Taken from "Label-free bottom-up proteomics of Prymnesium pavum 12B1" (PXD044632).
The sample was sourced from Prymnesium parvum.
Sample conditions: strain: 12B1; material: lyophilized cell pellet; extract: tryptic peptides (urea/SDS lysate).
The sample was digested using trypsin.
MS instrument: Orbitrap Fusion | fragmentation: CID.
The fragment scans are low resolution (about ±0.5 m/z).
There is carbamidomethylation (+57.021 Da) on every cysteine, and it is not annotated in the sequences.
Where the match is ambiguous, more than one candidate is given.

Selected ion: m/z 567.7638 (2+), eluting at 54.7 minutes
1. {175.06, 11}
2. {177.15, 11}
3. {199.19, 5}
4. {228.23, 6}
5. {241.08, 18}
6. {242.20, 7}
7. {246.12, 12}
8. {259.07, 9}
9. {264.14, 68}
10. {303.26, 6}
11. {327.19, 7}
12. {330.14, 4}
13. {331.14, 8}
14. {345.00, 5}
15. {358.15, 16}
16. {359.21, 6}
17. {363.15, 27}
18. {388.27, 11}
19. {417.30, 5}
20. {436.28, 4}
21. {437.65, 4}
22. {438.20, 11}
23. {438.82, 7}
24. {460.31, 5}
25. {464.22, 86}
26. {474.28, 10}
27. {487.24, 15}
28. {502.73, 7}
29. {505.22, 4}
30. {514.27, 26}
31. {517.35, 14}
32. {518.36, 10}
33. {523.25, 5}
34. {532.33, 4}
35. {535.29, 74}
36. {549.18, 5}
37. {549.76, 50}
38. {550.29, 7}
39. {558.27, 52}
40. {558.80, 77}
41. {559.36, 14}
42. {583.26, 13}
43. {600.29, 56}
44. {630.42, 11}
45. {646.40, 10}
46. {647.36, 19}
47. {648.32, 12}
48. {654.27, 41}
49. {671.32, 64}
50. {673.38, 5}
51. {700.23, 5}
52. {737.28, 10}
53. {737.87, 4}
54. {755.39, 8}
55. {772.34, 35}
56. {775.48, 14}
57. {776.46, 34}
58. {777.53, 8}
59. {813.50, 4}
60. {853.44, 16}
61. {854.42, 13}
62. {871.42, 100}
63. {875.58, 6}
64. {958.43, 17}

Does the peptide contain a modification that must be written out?
None to report.

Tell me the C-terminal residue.
A, alanine.

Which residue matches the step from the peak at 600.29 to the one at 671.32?
Subtraction gives 71.03, which matches the residue mass of alanine (A) (71.04).

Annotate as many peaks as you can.
177.15 y2
241.08 b3-NH3
246.12 y3-H2O
264.14 y3
363.15 y4
464.22 y5
487.24 b5
517.35 y6-H2O
535.29 y6
558.80 p-H2O++
583.26 b6-NH3
600.29 b6
630.42 y7-H2O
648.32 y7
654.27 b7-NH3
671.32 b7
755.39 b8-NH3
772.34 b8
853.44 b9-H2O
871.42 b9
958.43 b10

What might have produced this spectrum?
AADDNLATVSSA (prob. 0.99)

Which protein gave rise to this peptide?
Uncharacterized protein (AB1Y20_006577, A0AB34IY60), residues 684 to 695.